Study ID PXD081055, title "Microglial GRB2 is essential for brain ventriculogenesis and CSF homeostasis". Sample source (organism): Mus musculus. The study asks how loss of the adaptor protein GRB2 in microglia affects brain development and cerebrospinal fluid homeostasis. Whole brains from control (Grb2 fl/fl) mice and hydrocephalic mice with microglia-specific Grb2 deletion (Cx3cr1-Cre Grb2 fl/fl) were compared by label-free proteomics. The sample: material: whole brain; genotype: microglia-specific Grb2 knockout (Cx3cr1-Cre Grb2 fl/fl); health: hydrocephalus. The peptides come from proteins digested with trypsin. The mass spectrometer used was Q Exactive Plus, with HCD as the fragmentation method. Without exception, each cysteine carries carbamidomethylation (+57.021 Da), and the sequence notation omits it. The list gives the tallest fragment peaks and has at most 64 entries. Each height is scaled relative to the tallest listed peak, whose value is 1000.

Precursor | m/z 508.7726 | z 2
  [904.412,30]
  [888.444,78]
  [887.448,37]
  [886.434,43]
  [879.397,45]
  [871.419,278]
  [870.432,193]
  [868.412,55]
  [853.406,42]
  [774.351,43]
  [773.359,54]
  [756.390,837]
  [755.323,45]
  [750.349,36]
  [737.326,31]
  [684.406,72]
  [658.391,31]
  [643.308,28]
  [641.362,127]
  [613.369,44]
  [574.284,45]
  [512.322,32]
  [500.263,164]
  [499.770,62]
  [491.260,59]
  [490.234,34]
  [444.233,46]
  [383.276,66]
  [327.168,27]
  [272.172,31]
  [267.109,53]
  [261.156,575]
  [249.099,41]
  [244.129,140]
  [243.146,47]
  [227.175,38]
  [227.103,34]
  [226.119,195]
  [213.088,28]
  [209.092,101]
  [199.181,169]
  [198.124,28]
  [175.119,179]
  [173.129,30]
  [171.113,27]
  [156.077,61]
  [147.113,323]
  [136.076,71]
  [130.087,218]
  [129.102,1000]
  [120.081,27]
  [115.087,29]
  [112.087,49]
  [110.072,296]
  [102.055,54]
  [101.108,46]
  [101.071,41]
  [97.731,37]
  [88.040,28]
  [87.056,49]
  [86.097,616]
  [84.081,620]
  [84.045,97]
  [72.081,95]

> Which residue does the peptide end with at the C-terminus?
Lysine, i.e. K.

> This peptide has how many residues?
The peptide is 8 residues long.

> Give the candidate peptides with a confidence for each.
LLREEDNK [99%]

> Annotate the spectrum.
147.113 -> y(1) | 261.156 -> y(2) | 227.175 -> b(2) | 383.276 -> b(3) | 512.322 -> b(4) | 641.362 -> b(5) | 756.390 -> b(6) | 870.432 -> b(7) | 129.102 -> y(1)-H2O | 130.087 -> y(1)-NH3 | 243.146 -> y(2)-H2O | 244.129 -> y(2)-NH3 | 886.434 -> y(7)-NH3 | 853.406 -> b(7)-NH3 | 199.181 -> a(2) | 613.369 -> a(5) | 499.770 -> p-H2O²⁺ | 500.263 -> p-NH3²⁺ | 84.045 -> immonium E-H2O | 84.081 -> immonium K-NH3 | 86.097 -> immonium L/I | 87.056 -> immonium N | 88.040 -> immonium D | 101.108 -> immonium K | 102.055 -> immonium E | 112.087 -> immonium R-NH3

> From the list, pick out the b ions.
b2, b3, b4, b5, b6 and b7.

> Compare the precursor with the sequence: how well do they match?
The theoretical m/z is 508.7722, which gives an error of +0.8 ppm.

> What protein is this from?
Stromal membrane-associated protein 1 (Smap1, Q91VZ6), residues 24 to 31.

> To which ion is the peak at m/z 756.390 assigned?
Peak m/z 756.390 -> b(6): the first 6 residues (LLREED), charge 1+.